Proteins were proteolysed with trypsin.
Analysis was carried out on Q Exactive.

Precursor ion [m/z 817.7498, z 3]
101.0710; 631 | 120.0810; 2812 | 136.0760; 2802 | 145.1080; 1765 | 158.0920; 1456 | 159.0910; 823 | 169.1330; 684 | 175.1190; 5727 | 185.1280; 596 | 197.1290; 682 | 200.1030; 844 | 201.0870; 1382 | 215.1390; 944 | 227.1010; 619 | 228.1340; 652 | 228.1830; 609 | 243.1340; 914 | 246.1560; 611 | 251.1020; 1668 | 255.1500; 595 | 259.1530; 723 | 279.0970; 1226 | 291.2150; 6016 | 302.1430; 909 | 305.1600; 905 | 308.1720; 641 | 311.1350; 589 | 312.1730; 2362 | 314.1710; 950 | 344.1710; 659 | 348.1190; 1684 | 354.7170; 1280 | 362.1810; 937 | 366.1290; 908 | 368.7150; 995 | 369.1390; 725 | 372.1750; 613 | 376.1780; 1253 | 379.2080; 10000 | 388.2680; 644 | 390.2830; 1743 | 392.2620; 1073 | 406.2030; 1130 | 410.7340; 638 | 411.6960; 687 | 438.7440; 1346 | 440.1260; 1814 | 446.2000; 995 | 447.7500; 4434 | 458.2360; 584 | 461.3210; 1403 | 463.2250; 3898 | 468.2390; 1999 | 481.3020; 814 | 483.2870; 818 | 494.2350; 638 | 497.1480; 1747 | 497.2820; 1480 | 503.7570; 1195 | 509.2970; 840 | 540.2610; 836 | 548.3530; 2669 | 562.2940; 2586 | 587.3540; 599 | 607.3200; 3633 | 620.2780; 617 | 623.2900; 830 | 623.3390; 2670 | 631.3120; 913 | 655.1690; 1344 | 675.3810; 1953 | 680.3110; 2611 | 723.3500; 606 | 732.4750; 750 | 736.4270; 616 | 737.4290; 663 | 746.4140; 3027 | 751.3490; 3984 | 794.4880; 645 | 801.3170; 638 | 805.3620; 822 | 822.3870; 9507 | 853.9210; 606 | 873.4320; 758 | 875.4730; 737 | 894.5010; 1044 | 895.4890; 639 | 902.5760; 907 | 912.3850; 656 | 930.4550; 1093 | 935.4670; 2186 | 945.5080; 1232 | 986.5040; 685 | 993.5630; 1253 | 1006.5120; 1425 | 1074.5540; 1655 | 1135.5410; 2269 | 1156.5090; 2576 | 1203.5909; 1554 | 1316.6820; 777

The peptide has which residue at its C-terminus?
Arginine, written R.

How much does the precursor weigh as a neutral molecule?
A neutral mass of 2450.228 Da follows from (m/z − 1.00728) × 3.

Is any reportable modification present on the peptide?
Yes, report an iTRAQ 4-plex tag on the N-terminus.

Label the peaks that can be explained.
175.1190	y1 +R
406.2030	y4 +SGS
463.2250	y5 +G
562.2940	y6 +V
675.3810	y7 +L
746.4140	y8 +A
945.5080	y10 +QA
1074.5540	y11 +E
1203.5909	y12 +E
1316.6820	y13 +L
308.1720	b1 +[+144.1021]-Y
623.2900	b4 +SNN
680.3110	b5 +G
751.3490	b6 +A
822.3870	b7 +A
935.4670	b8 +L
1006.5120	b9 +A
1135.5410	b10 +E
158.0920	y1-NH3
302.1430	y3-NH3
446.2000	y5-NH3
805.3620	b7-NH3
723.3500	a6
200.1030	internal-GAA
314.1710	internal-LAE
372.1750	internal-ELE
101.0710	immonium Q
136.0760	immonium Y
145.1080	intact tag

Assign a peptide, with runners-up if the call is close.
1. [+144.1021]-YSNNGAALAELEEQAALVGSGSR (90%)

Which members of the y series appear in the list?
y1, y4, y5, y6, y7, y8, y10, y11, y12 and y13.

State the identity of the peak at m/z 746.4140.
m/z 746.4140, ion y8, the last 8 residues (ALVGSGSR), charge 1+.

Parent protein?
A-kinase anchor protein 4 (Akap4, Q60662), residues 713 to 735.